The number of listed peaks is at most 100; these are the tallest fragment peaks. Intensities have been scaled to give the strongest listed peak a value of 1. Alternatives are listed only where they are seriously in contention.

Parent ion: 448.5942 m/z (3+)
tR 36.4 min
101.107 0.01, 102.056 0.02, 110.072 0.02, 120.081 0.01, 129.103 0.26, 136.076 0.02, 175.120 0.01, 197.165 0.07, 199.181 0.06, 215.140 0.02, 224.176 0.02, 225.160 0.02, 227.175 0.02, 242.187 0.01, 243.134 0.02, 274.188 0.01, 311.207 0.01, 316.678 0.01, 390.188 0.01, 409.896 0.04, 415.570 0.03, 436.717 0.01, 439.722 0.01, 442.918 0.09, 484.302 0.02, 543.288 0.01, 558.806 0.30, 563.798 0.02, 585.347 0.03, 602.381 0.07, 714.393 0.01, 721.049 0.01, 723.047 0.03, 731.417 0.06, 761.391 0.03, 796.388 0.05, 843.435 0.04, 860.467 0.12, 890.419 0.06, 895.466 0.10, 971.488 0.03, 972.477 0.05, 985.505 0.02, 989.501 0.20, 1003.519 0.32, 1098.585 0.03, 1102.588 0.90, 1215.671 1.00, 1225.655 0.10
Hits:
  KLIEEETARRV	almost certain, 99%
PTMs: none; Chemical formula: C57H102N18O19; Precursor mass error: +2.9 ppm; Matched intensity: 63%; Backbone bonds with an ion: 7 of 10; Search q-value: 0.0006; Species: Homo sapiens; Neutral mass: 1342.761 Da; Stretches of unproven order: T7-R9, R10-V11
Fragment matches:
a1: 101.107
imm(E): 102.056
int(LI-CO): 199.181
int(IE-CO): 215.140
b2-H2O: 224.176
b2-NH3: 225.160
int(LI): 227.175
b2: 242.187
int(IE): 243.134
y2: 274.188
precursor-NH3+++: 442.918
y4-NH3: 484.302
y9-NH3++: 543.288
y5-NH3: 585.347
y5: 602.381
y6-NH3: 714.393
y6: 731.417
y7: 860.467
y8-H2O: 971.488
y8-NH3: 972.477
y8: 989.501
y9: 1102.588
y10: 1215.671

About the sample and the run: Sample species: Homo sapiens. Recorded for this sample: extract: MHC class I immunoprecipitated peptides. Protease: none. Data acquired on orbitrap.